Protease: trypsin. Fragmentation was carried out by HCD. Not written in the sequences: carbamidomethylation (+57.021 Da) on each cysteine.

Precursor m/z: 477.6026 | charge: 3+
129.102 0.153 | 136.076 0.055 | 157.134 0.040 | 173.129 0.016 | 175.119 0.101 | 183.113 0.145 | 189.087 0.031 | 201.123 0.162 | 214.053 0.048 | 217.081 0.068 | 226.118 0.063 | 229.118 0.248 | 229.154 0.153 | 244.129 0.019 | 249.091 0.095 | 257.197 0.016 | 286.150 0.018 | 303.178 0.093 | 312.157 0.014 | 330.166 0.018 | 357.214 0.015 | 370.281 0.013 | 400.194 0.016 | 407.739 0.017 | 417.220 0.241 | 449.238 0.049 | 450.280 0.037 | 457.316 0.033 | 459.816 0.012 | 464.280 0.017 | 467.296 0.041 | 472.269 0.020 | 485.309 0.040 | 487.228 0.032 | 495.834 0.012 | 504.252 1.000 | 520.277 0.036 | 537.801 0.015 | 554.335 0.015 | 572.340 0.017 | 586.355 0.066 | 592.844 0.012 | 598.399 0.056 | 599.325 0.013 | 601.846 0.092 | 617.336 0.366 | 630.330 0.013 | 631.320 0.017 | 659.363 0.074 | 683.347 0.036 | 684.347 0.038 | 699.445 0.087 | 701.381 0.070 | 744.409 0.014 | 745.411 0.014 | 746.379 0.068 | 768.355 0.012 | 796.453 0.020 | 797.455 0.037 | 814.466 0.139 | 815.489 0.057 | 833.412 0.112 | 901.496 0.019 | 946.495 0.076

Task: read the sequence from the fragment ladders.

Precursor m/z 477.6026 at 3+ works out to 1429.786 Da neutral mass.

y series, C-terminal end first, starting from the mass of water plus a proton (19.018):
y1 175.119: +156.101 = R
y2 303.178: +128.059 = Q
y3 417.220: +114.042 = N
y4 504.252: +87.032 = S
y5 617.336: +113.084 = L/I
y6 746.379: +129.043 = E
y7 833.412: +87.033 = S
y8 946.495: +113.083 = L/I
Whole peptide (MH+) minus the last y ion: 484.30 = a gap, not read here

b series, read from the N-terminus, beginning at a proton (1.007):
b2 229.118: +228.111 = maybe D + L/I, or E + V, or M + P; order not shown
b3 357.214: +128.096 = K
b4 485.309: +128.095 = K
b5 598.399: +113.090 = L/I
b7 814.466: +216.067 = maybe D + T, or E + S; order not shown

Together the steps give [228.111]KKLSELSNQR, with each open stretch written as its mass. Read L as L or I.

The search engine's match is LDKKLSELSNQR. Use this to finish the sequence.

- LD: calculated 228.111, observed 228.111
Its calculated mass is 1429.789 Da, and the precursor gives 1429.786.

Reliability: 99%
Fragment annotation:
m/z 175.119: y1
m/z 189.087: internal-SE-CO
m/z 201.123: a2
m/z 217.081: internal-SE
m/z 229.118: b2
m/z 244.129: internal-DK
m/z 257.197: internal-KK
m/z 286.150: y2-NH3
m/z 303.178: y2
m/z 312.157: internal-LSE-H2O
m/z 330.166: internal-LSE
m/z 357.214: b3
m/z 370.281: internal-KKL
m/z 400.194: y3-NH3
m/z 407.739: b7^2
m/z 417.220: y3
m/z 457.316: a4
m/z 464.280: b8^2
m/z 467.296: b4-H2O
m/z 485.309: b4
m/z 487.228: y4-NH3
m/z 504.252: y4
m/z 537.801: y9^2
m/z 592.844: y10-H2O^2
m/z 598.399: b5
m/z 599.325: y5-H2O
m/z 601.846: y10^2
m/z 617.336: y5
m/z 659.363: y11^2
m/z 746.379: y6
m/z 796.453: b7-H2O
m/z 814.466: b7
m/z 833.412: y7
m/z 946.495: y8